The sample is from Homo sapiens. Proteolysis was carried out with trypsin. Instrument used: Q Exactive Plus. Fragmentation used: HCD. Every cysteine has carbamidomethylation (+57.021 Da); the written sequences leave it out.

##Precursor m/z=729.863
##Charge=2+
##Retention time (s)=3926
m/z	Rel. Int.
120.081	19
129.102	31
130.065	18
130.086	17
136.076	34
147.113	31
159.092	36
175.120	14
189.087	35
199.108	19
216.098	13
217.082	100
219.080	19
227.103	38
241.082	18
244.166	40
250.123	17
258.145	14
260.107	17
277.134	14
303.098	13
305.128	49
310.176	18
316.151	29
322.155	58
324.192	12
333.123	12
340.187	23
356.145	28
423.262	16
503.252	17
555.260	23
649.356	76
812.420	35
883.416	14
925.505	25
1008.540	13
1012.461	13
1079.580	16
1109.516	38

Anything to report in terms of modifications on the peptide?
Yes. To report: oxidation on M5.

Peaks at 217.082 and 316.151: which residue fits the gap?
The interval measures 99.069 and matches valine (V), residue mass 99.068.

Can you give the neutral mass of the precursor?
By the relation M = (m/z − 1.00728) × 2, M is 1457.711 Da.

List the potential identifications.
SEVAM[Oxidation]LYPELYK (very strong, 99%)

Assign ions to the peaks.
217.08 = b2 | 649.36 = y5 | 189.09 = a2 | 812.42 = y6 | 136.08 = immonium Y | 147.11 = y1 | 129.10 = y1-H2O | 316.15 = b3 | 925.51 = y7 | 340.19 = internal PEL | 310.18 = y2 | 503.25 = internal LYPE | 130.09 = y1-NH3 | 1079.58 = y9-CH4SO | 423.26 = y3 | 1008.54 = y8-CH4SO

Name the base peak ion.
mz=217.082; ion=b2; description=the first 2 residues (SE), charge 1+

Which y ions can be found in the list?
y1, y2, y3, y5, y6 and y7.

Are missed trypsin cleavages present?
Zero missed sites.

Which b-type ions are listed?
b2 and b3.